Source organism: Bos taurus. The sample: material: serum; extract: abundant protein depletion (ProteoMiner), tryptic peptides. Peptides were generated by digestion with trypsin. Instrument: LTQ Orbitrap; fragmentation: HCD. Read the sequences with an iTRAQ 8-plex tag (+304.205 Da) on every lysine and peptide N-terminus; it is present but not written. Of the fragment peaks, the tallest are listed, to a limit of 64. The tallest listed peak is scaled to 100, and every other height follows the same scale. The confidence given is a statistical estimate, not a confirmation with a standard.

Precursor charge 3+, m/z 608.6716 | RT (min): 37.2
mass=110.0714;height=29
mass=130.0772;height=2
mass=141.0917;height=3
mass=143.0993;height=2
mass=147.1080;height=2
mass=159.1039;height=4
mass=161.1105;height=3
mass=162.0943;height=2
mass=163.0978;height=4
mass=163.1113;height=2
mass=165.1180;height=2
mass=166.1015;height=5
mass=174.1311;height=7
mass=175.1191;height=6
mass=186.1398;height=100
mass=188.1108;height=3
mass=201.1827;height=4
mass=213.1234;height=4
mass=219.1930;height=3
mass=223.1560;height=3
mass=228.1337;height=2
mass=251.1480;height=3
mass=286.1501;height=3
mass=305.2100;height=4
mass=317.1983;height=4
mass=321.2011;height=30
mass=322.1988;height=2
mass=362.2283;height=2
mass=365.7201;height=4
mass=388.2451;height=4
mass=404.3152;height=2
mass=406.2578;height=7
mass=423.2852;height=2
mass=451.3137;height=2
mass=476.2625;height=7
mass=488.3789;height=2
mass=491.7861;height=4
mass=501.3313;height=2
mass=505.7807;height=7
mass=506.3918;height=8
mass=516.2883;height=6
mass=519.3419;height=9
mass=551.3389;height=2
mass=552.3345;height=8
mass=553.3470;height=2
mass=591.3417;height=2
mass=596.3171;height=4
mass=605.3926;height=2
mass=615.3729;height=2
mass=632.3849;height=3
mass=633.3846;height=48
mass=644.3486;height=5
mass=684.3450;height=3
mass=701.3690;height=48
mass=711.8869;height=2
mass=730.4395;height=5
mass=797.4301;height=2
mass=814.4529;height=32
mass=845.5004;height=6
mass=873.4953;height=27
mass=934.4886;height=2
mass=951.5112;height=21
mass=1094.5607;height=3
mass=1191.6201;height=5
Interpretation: TLNPE(+14.02)HLGQGGVQR (fairly confident, 90%)
Formula: C71[13C]7H130N25[15N]O24 | Mass error: -1.5 ppm | Bond coverage: 11 of 13 | Protein: Complement C3 (C3, Q2UVX4) | Stretches of unproven order: V12-Q13
Identified fragments: 633.3846 -> b3+; 701.3690 -> y7+; 814.4529 -> y8+; 110.0714 -> Imm-H; 873.4953 -> b5+; 951.5112 -> y9+; 519.3419 -> b2+; 406.2578 -> b1+; 505.7807 -> b6++; 476.2625 -> y9++; 175.1191 -> y1+; 845.5004 -> a5+; 516.2883 -> y5+; 730.4395 -> b4+; 1191.6201 -> y11+; 644.3486 -> y6+; 305.2100 -> cleaved tag; 596.3171 -> y11++; 251.1480 -> int(HL); 684.3450 -> y7-NH3+; 1094.5607 -> y10+; 223.1560 -> int(HL-CO); 286.1501 -> y2-NH3+; 615.3729 -> b3-H2O+; 605.3926 -> a3+; 228.1337 -> int(LN); 797.4301 -> y8-NH3+; 501.3313 -> b2-H2O+; 711.8869 -> b11++; 934.4886 -> y9-NH3+